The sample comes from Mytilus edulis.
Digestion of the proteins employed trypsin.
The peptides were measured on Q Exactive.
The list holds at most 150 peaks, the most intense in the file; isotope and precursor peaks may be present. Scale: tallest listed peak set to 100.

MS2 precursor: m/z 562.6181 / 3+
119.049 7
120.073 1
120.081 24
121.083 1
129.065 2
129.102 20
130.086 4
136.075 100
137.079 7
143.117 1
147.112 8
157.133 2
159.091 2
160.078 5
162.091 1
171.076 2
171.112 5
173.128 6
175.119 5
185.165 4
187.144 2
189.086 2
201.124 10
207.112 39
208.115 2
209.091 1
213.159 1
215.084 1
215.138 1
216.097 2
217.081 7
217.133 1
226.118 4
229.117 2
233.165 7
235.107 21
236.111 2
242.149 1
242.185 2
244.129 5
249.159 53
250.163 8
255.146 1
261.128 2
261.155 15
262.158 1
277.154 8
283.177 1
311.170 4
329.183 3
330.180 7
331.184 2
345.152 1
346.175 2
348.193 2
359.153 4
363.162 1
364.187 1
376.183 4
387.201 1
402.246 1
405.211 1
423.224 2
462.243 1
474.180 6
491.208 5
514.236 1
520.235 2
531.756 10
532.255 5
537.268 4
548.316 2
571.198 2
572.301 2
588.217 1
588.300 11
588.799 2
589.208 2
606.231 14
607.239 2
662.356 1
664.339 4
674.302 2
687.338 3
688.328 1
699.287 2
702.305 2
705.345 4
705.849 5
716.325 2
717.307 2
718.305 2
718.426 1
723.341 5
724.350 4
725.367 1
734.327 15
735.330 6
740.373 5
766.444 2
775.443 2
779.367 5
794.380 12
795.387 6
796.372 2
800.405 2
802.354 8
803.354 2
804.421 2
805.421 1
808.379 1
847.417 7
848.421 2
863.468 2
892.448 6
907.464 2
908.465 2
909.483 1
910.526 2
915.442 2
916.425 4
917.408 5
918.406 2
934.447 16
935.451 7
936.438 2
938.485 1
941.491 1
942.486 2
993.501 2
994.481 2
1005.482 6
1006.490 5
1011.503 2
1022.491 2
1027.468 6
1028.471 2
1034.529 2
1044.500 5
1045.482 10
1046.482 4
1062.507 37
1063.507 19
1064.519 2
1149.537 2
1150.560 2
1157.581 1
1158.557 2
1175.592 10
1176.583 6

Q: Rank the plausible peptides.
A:
1. YLSFIGASIKDDDNK, very high

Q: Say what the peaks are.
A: Imm-F 120.08, Imm-F 13C 121.08, int(GA) 129.07, y1-H2O 129.10, y1-NH3 130.09, Imm-Y 136.08, Imm-Y 13C 137.08, int(IG-CO) 143.12, y1 147.11, int(IG) 171.11, int(LS-CO) 173.13, int(LS) 201.12, int(SF-CO) 207.11, int(SF-CO) 13C 208.12, int(GAS) 216.10, int(SF) 235.11, int(SF) 13C 236.11, int(IGA) 242.15, int(IK) 242.19, y2-NH3 244.13, a2 249.16, a2 13C 250.16, y2 261.16, y2 13C 262.16, b2 277.15, int(IGAS) 329.18, int(LSF-H2O) 330.18, int(LSF-H2O) 13C 331.18, b3-H2O 346.18, int(LSF) 348.19, y3-NH3 359.15, b3 364.19, y3 376.18, int(SFIG) 405.21, y4-NH3 474.18, y4 491.21, y10++ 531.76, y10++ 13C 532.26, y11++ 588.30, y11++ 13C 588.80, y5-NH3 589.21, y5 606.23, y5 13C 607.24, y13++ 705.35, y13++ 13C 705.85, y6-H2O 716.33, y6-NH3 717.31, y6-NH3 13C 718.31, y6 734.33, y6 13C 735.33, y7 847.42, y7 13C 848.42, y8-H2O 916.43, y8 934.45, y8 13C 935.45, y9 1005.48, y9 13C 1006.49, y10-H2O 1044.50, y10-NH3 1045.48, y10-NH3 13C 1046.48, y10 1062.51, y10 13C 1063.51, y10 13C2 1064.52, y11-H2O 1157.58, y11-NH3 1158.56, y11 1175.59

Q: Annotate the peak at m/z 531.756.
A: The m/z 531.756 peak is y10++, meaning the last 10 residues (GASIKDDDNK), charge 2+.